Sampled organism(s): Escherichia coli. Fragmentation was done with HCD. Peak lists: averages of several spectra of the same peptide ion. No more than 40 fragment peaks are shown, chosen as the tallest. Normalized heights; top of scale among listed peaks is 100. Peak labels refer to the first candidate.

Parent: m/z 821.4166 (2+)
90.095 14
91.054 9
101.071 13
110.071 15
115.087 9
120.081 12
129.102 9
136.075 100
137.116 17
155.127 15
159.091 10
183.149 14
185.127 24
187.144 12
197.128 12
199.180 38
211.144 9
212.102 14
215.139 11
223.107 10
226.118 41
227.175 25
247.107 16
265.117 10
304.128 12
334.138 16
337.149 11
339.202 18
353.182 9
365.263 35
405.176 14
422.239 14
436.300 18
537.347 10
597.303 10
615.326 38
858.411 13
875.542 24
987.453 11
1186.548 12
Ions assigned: 185.13 y1 | 615.33 y4 | 858.41 y6 | 987.45 y7 | 1186.55 y9 | 227.18 b2 | 199.18 a2 | 101.07 imm(Q) | 120.08 imm(F) | 159.09 imm(W)
First choice: LLASAAQENEPFWR[+10.0083] 0.90
Formula: C68[13C]6H110N16[15N]4O22 | Calculated mass: 1640.8186 Da | Explained intensity: 27% | Bonds covered: 6 of 13 | From protein: Peptidase B (pepB, P37095) | Protein positions: 331-344 | Protein's organism: Escherichia coli | Order taken from the database: A3-A5, A6-Q7, N9-E10, P11-W13